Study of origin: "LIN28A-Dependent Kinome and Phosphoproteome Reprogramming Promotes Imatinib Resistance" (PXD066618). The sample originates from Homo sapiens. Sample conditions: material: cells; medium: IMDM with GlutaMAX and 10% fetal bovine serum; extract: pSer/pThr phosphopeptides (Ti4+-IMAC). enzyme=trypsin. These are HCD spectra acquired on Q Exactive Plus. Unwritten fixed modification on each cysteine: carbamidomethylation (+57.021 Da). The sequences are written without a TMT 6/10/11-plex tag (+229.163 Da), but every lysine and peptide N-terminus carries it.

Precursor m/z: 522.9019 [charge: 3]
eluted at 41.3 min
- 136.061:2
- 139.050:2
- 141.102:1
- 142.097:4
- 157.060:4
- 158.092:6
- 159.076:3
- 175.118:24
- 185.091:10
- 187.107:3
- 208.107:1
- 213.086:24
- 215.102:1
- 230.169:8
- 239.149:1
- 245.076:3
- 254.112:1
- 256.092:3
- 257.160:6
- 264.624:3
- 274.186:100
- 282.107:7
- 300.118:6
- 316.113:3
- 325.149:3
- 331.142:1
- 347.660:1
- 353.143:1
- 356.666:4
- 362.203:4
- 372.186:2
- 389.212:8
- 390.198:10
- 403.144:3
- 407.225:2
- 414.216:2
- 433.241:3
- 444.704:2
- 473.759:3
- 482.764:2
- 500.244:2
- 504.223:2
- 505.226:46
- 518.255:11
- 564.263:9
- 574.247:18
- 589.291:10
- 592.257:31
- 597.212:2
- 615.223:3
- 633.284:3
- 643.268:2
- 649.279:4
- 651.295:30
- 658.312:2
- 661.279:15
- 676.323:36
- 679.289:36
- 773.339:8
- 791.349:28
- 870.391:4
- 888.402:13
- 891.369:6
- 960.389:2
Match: CDSSPDSAEDVR
P(correct): 99%
PTMs: only the fixed ones; Molecular formula: C58[13C]4H100N17[15N]O27S; Calculated mass: 1565.6831 Da; Precursor error: +0.5 ppm; Cleavages seen: 11 of 11; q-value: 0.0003; Observed mass: 1565.684 Da
Peak assignments: y1-NH3 158.092, internal SA 159.076, y1 175.118, internal SP 185.091, internal DV-CO 187.107, internal PD 213.086, internal DV 215.102, whole tag 230.169, internal ED 245.076, y2-NH3 257.160, y2 274.186, internal SPD-H2O 282.107, internal SPD 300.118, internal AED 316.113, a1 362.203, y3-NH3 372.186, y3 389.212, b1 390.198, internal DSAE 403.144, y8++ 444.704, y4-H2O 500.244, b2 505.226, y4 518.255, a3 564.263, b3-H2O 574.247, y5 589.291, b3 592.257, internal PDSAED 615.223, a4 651.295, y6-H2O 658.312, b4-H2O 661.279, y6 676.323, b4 679.289, y7-H2O 773.339, y7 791.349, y8-H2O 870.391, y8 888.402, b6 891.369, b7-H2O 960.389